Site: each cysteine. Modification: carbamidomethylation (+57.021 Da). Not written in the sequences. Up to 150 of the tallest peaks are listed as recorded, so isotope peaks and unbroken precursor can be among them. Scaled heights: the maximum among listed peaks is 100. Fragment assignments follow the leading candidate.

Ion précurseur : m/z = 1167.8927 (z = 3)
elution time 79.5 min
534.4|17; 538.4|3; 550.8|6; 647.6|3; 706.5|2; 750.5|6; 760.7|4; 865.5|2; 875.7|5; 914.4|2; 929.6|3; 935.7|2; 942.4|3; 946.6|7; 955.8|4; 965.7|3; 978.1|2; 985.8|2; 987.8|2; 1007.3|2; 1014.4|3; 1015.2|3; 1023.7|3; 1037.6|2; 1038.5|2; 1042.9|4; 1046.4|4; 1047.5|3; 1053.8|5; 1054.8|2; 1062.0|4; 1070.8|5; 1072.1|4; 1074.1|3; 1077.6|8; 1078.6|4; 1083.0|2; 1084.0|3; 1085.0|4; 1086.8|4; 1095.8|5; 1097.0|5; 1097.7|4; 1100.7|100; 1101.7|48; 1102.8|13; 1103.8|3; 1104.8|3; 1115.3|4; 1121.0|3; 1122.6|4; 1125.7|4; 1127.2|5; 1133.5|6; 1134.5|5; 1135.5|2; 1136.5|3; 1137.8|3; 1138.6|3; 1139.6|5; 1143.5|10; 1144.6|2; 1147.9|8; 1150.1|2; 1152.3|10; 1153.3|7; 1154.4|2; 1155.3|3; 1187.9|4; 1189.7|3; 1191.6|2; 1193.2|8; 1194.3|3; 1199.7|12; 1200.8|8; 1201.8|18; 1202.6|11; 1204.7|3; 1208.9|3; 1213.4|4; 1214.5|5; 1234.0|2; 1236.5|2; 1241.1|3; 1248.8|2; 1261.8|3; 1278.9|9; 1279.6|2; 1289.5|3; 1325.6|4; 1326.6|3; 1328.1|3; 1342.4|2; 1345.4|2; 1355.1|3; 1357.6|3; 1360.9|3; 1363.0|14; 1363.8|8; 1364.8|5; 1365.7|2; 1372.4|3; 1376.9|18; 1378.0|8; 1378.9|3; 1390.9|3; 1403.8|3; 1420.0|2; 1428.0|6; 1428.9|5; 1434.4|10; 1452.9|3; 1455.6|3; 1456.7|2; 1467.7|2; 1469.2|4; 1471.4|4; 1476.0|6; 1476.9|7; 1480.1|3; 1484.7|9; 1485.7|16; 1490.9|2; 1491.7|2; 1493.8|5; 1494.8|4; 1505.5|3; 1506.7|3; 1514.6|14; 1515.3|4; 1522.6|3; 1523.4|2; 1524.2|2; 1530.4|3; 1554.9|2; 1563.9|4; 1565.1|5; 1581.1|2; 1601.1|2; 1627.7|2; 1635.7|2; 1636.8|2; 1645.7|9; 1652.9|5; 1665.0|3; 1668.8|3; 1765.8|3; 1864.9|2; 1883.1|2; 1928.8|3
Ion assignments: 534.4 is y4; 750.5 is b6; 760.7 is y6; 946.6 is b8; 1077.6 is b9; 1078.6 is b9 13C; 1100.7 is y9; 1101.7 is y9 13C; 1152.3 is b20^2+; 1199.7 is y10; 1200.8 is y10 13C; 1201.8 is b21^2+; 1278.9 is y22^2+; 1363.0 is y11 or b24-H2O^2+; 1376.9 is y24^2+; 1434.4 is y25^2+; 1484.7 is b26^2+; 1493.8 is y12; 1494.8 is y12 13C; 1514.6 is y26^2+; 1645.7 is y28^2+; 1864.9 is b16
Match: LVYVCDPVMGDKWN(deam)GEGSMYVPQDLLPVYR [85%]
Molecular formula: C158H237N37O47S3; Error: +3.1 ppm; Share of listed intensity explained: 42%; Backbone bonds with an ion: 12 of 29; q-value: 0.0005; Taxon: Mus musculus; Order taken from the database: L1-V2, Y3-V4, P7-V8, G10-E16, G17-S18, M19-Y20, P22-D24, P27-R30

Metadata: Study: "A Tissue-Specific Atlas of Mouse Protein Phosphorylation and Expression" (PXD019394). organism=Mus musculus. Conditions of this sample: run type: fraction series; material: brain; extract: whole proteome, in-gel tryptic digest; fraction: 9. The sample was digested using trypsin. Mass spectrometer LTQ Orbitrap, fragmentation CID. Low-resolution MS/MS; allow 0.5 m/z on fragment masses.